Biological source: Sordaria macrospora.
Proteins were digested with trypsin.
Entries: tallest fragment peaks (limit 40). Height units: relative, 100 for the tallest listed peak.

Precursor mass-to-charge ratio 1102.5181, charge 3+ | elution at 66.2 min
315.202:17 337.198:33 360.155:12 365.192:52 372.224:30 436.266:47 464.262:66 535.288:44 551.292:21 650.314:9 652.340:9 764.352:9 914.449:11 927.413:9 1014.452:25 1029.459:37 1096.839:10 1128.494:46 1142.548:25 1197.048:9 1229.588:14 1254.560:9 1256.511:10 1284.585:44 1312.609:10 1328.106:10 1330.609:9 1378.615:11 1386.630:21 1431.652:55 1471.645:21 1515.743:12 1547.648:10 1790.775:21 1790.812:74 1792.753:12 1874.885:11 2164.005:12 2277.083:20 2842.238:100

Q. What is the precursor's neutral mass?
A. Evaluating 3 × (m/z − 1.00728) gives 3304.532 Da.

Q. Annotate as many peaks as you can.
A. 315.202 is y3 +PAK, 372.224 is y4 +G, 535.288 is y5 +Y, 650.314 is y6 +D, 764.352 is y7 +N, 927.413 is y8 +Y, 1014.452 is y9 +S, 1128.494 is y10 +N, 1284.585 is y12 +GV, 1431.652 is y13 +F, 1790.812 is y16 +PFD, 2164.005 is y20, 2277.083 is y21 +L, 365.192 is b4, 464.262 is b5 +V, 551.292 is b6 +S, 652.340 is b7 +T, 1029.459 is b10 +FDD, 1142.548 is b11 +L, 1229.588 is b12 +S, 1515.743 is b15 +TGK, 1874.885 is b18 +PFD, 1312.609 is b13-18, 337.198 is a4, 436.266 is a5, 1096.839 is prec-17^3, 360.155 is internal PFD

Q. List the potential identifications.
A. LGGHVSTFDDLSTGKPFDFGVNSYNDYGPAK
How sure: near certain